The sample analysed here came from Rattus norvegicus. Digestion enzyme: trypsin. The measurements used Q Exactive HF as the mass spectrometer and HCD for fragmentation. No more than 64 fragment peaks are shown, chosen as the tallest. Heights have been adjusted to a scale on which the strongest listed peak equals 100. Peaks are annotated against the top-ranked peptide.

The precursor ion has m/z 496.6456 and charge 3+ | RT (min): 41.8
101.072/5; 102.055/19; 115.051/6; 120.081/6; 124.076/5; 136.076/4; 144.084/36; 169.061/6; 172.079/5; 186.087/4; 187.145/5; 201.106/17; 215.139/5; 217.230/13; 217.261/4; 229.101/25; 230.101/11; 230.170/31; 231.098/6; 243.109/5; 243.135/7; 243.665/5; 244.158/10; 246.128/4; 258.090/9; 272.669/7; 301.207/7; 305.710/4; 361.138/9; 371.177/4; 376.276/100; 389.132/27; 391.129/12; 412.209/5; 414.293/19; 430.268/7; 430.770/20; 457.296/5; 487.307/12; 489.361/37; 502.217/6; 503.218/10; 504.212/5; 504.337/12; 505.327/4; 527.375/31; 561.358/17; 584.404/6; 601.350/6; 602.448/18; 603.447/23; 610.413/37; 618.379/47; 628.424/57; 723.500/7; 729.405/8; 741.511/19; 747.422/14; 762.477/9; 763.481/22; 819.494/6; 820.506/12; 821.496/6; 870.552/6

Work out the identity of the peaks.
376.276 → y1 +K(+229.16)
504.337 → y2 +Q
561.358 → y3 +G
618.379 → y4 +G
747.422 → y5 +E
301.207 → b1 +(+229.16)-A
414.293 → b2 +L
527.375 → b3 +L
628.424 → b4 +T
741.511 → b5 +L
870.552 → b6 +E
487.307 → y2-NH3
244.158 → y2-NH3++
272.669 → y3-NH3++
601.350 → y4-NH3
729.405 → y5-H2O
610.413 → b4-H2O
723.500 → b5-H2O
115.051 → int(GG)
186.087 → int(GQ)
187.145 → int(LT-CO)
215.139 → int(LT)
243.109 → int(GGQ)
243.135 → int(LE)
101.072 → Imm-Q
102.055 → Imm-E
230.170 → whole tag

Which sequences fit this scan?
(+229.16)-ALLTLEGGQK(+229.16)
Estimated probability: 0.99